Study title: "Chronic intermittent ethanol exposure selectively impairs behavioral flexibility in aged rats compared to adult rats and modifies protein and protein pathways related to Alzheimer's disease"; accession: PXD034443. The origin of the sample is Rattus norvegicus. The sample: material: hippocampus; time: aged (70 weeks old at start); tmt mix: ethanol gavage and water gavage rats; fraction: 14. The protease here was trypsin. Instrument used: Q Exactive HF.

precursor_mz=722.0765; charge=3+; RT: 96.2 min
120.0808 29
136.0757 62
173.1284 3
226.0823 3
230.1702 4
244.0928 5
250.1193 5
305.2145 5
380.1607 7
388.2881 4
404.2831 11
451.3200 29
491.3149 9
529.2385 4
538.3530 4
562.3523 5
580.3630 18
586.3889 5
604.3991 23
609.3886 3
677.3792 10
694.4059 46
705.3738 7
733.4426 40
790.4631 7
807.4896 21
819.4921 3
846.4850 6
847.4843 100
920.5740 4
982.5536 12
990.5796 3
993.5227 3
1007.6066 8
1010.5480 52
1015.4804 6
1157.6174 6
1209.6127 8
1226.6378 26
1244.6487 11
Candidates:
- (tmtpro)-VSLENYFSLLNEK(tmtpro) (99%)
Calculated monoisotopic mass: 2163.2073 Da | Precursor mass error: +0.2 ppm | Explained intensity: 90% | Cleavages seen: 12 of 12 | Source protein: Tetraspanin (Tspan6, A0A8I6A7Q5) | Position in protein: 44-56 | Observed mass: 2163.208 Da | Residues the ladder does not order: none
Marked peaks:
ion	m/z
y1+	451.3200
y2+	580.3630
y3+	694.4059
y4+	807.4896
y5+	920.5740
y6+	1007.6066
b1+	404.2831
b2+	491.3149
b3+	604.3991
b4+	733.4426
b5+	847.4843
b6+	1010.5480
b7+	1157.6174
b8+	1244.6487
y2-H2O+	562.3523
y3-NH3+	677.3792
y4-NH3+	790.4631
y6-NH3+	990.5796
b3-H2O+	586.3889
b6-NH3+	993.5227
b8-H2O+	1226.6378
a5+	819.4921
a6+	982.5536
EN-H2O internal	226.0823
EN internal	244.0928
immonium F	120.0808
immonium Y	136.0757
intact tag	305.2145